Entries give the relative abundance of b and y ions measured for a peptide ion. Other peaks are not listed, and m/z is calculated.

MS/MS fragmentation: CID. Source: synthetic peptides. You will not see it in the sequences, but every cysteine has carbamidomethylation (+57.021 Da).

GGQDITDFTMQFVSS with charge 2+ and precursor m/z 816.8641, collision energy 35
243.1088;3% = b_3+
292.1503;3% = y_3+
358.1357;6% = b_4+
439.2187;13% = y_4+
471.2198;29% = b_5+
567.2773;13% = y_5+
572.2675;21% = b_6+
687.2944;19% = b_7+
698.3178;25% = y_6+
799.3655;100% = y_7+
834.3629;20% = b_8+
935.4105;19% = b_9+
946.4339;15% = y_8+
1061.4608;18% = y_9+
1066.4509;19% = b_10+
1162.5085;49% = y_10+
1194.5095;29% = b_11+
1275.5925;2% = y_11+
1341.5780;14% = b_12+
1390.6195;6% = y_12+
1440.6464;25% = b_13+

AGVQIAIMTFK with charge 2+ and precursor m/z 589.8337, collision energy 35
228.1343;14% = b_3+
294.1812;7% = y_2+
320.1804;1% = y_5++
355.6989;1% = y_6++
356.1928;15% = b_4+
395.2289;29% = y_3+
412.2409;2% = y_7++
469.2769;38% = b_5+
476.2702;25% = y_8++
526.2694;75% = y_4+
540.3140;25% = b_6+
554.3152;3% = y_10++
639.3535;39% = y_5+
653.3981;29% = b_7+
710.3906;100% = y_6+
784.4386;23% = b_8+
823.4746;63% = y_7+
885.4863;7% = b_9+
951.5332;34% = y_8+
1032.5547;2% = b_10+
1050.6016;1% = y_9+
1107.6230;1% = y_10+

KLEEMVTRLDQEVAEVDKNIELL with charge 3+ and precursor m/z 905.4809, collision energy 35
316.1596;1% = b_5++
365.2289;1% = y_6++
371.2289;1% = b_3+
374.2286;1% = y_3+
472.2766;1% = y_8++
487.3126;1% = y_4+
494.2682;1% = b_8++
500.2715;1% = b_4+
536.7979;1% = y_9++
550.8102;1% = b_9++
572.3164;1% = y_10++
601.3555;1% = y_5+
608.3237;10% = b_10++
621.8506;1% = y_11++
631.3120;1% = b_5+
672.3530;4% = b_11++
686.3719;1% = y_12++
729.4505;4% = y_6+
730.3804;3% = b_6+
736.8743;10% = b_12++
750.4012;2% = y_13++
786.4085;34% = b_13++
807.9147;1% = y_14++
821.9271;25% = b_14++
831.4280;3% = b_7+
844.4775;6% = y_7+
864.4567;2% = y_15++
886.4484;32% = b_15++
935.9826;31% = b_16++
942.5073;1% = y_16++
943.5459;6% = y_8+
987.5292;1% = b_8+
993.4960;21% = b_17++
1042.5653;2% = y_18++
1057.5436;6% = b_18++
1072.5885;5% = y_9+
1100.6133;1% = b_9+
1108.0856;3% = y_19++
1114.5649;9% = b_19++
1143.6256;10% = y_10+
1171.1071;19% = b_20++
1172.6068;2% = y_20++
1215.6401;4% = b_10+
1235.6283;100% = b_21++
1242.6940;3% = y_11+
1292.1704;23% = b_22++
1293.6702;9% = y_22++
1343.6987;1% = b_11+
1371.7366;1% = y_12+
1472.7413;1% = b_12+
1499.7952;1% = y_13+
1571.8098;1% = b_13+
1614.8221;1% = y_14+
1642.8469;1% = b_14+
1727.9061;1% = y_15+
1771.8895;1% = b_15+
1870.9579;1% = b_16+
1985.9849;1% = b_17+

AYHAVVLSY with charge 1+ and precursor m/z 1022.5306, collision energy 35
372.1666;8% = b_3+
382.1973;1% = y_3+
443.2037;15% = b_4+
481.2657;1% = y_4+
542.2722;41% = b_5+
580.3341;3% = y_5+
641.3406;76% = b_6+
651.3712;1% = y_6+
754.4246;100% = b_7+
788.4301;9% = y_7+
841.4567;98% = b_8+
951.4935;1% = y_8+

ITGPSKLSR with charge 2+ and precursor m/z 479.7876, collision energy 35
175.1190;6% = y_1+
215.1390;6% = b_2+
252.1686;1% = y_4++
262.1510;4% = y_2+
272.1605;3% = b_3+
292.6738;1% = b_6++
295.6847;2% = y_5++
344.2110;14% = y_6++
349.2158;1% = b_7++
369.2133;1% = b_4+
372.7218;100% = y_7++
375.2350;16% = y_3+
423.2456;73% = y_8++
456.2453;5% = b_5+
503.3300;9% = y_4+
584.3402;4% = b_6+
590.3621;5% = y_5+
687.4148;12% = y_6+
697.4243;2% = b_7+
744.4363;38% = y_7+
784.4564;3% = b_8+
845.4839;5% = y_8+

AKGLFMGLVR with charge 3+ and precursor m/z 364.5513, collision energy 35
129.0840;5% = b_3++
137.5973;1% = y_2++
175.1190;3% = y_1+
194.1394;3% = y_3++
200.1394;5% = b_2+
222.6501;19% = y_4++
257.1608;1% = b_3+
259.1603;5% = b_5++
274.1874;30% = y_2+
288.1703;30% = y_5++
324.6805;46% = b_6++
353.1913;14% = b_7++
370.2449;2% = b_4+
387.2714;13% = y_3+
409.7333;18% = b_8++
418.2466;1% = y_7++
444.2929;100% = y_4+
446.7573;7% = y_8++
459.2675;2% = b_9++
510.8048;1% = y_9++
517.3133;25% = b_5+
575.3334;8% = y_5+
648.3538;13% = b_6+
705.3752;3% = b_7+
722.4018;1% = y_6+
818.4593;1% = b_8+

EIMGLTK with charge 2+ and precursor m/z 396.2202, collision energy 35
147.1128;4% = y_1+
243.1339;3% = b_2+
248.1605;62% = y_2+
275.1569;14% = y_5++
361.2445;7% = y_3+
374.1744;1% = b_3+
418.2660;100% = y_4+
544.2800;1% = b_5+
549.3065;27% = y_5+
645.3276;1% = b_6+
662.3906;1% = y_6+